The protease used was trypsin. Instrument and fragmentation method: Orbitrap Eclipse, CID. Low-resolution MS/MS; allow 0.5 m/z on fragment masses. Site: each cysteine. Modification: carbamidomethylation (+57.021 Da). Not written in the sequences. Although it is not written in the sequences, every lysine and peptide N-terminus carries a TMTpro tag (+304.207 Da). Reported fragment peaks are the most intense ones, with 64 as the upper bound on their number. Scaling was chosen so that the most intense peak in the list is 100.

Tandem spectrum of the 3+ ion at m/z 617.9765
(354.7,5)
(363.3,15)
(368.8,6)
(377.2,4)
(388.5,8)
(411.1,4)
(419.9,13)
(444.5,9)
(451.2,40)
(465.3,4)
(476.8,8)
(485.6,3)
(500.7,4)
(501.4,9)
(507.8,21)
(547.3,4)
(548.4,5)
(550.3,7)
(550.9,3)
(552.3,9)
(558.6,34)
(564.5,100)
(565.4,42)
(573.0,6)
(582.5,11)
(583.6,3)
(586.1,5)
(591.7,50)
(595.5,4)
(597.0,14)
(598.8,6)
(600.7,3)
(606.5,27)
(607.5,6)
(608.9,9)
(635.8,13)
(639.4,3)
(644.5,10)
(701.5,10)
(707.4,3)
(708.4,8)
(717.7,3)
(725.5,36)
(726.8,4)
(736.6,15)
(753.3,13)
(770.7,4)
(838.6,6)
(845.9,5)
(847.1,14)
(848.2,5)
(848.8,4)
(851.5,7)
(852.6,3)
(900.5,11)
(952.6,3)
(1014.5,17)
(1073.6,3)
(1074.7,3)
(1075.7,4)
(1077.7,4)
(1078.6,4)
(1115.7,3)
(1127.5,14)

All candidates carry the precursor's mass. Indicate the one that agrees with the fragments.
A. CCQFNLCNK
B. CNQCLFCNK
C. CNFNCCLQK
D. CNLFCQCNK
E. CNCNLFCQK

Choice A (CCQFNLCNK).

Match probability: 0.99
Fragment assignments: 363.3 -> y3++, 419.9 -> y4++, 451.2 -> b4++ or y1+, 465.3 -> b1+, 476.8 -> y5++, 507.8 -> b5++, 548.4 -> y2-NH3+, 550.3 -> y6++, 564.5 -> b6++, 565.4 -> y2+, 644.5 -> b7++, 701.5 -> b8++, 708.4 -> y3-NH3+, 725.5 -> y3+, 753.3 -> b3+, 838.6 -> y4+, 900.5 -> b4+, 952.6 -> y5+, 1014.5 -> b5+, 1127.5 -> b6+